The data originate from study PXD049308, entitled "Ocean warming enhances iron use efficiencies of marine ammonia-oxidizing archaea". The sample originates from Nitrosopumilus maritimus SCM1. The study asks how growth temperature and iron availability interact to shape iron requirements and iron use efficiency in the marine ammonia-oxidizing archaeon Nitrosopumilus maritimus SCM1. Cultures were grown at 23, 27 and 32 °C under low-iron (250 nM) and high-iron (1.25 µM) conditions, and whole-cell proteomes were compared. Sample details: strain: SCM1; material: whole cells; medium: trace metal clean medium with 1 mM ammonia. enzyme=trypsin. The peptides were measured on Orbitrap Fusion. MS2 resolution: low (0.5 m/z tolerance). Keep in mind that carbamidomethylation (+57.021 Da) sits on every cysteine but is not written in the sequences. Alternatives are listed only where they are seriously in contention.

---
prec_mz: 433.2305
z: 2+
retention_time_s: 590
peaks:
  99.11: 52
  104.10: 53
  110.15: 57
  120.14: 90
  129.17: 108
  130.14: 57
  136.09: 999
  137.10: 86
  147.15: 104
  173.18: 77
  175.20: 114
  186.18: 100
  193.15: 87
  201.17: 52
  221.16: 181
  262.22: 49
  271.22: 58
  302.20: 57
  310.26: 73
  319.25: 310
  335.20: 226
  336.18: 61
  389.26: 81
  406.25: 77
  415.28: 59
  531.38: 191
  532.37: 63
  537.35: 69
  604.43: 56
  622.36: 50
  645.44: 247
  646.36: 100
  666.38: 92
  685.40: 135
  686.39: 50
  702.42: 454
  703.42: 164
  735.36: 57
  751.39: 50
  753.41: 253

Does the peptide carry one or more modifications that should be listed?
None.

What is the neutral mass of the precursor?
Result 864.446 Da; calc: (m/z − 1.00728) × 2.

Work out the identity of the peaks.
{"175.20": "y1", "262.22": "y2", "319.25": "y3", "531.38": "y5", "645.44": "y6", "702.42": "y7", "221.16": "b2", "335.20": "b3", "604.43": "b6", "302.20": "y3-NH3", "415.28": "y4-NH3", "685.40": "y7-NH3", "193.15": "a2", "406.25": "a4", "532.37": "y5 isotope", "646.36": "y6 isotope", "686.39": "y7-NH3 isotope", "703.42": "y7 isotope"}

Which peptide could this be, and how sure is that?
* YGNVLGSR	0.99

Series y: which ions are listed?
y1, y2, y3, y5, y6 and y7.

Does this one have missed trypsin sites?
Missed sites: 0.

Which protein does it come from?
Polysaccharide biosynthesis protein CapD (Nmar_0146, A9A1S5), residues 164 to 171.